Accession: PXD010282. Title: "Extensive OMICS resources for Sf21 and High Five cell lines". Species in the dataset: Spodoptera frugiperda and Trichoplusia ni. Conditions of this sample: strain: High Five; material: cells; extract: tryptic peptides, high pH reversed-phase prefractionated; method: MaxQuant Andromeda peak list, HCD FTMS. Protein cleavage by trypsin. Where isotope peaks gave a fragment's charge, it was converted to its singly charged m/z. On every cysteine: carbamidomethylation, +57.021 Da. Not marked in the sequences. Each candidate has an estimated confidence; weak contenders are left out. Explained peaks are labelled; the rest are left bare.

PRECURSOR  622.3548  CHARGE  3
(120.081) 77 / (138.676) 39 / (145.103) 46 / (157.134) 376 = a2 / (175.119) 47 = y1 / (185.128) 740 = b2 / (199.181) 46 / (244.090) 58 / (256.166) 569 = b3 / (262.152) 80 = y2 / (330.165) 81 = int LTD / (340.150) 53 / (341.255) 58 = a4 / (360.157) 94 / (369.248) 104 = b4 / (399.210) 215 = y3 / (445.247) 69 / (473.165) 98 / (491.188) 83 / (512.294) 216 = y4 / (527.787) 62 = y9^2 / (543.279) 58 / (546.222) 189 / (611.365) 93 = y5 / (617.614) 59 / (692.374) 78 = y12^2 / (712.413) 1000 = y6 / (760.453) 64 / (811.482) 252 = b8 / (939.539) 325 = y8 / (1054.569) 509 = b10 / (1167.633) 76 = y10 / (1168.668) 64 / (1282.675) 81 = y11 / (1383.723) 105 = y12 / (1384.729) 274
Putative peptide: LAALLTDLDQVTVLHSR
Estimated probability: 99%
Modified residues: none | Elemental formula: C82H141N23O26 | Monoisotopic mass: 1864.0418 Da | Precursor mass error: +0.4 ppm | Share of listed intensity explained: 79% | Neutral mass: 1864.043 Da | Stretches of unproven order: L1-A2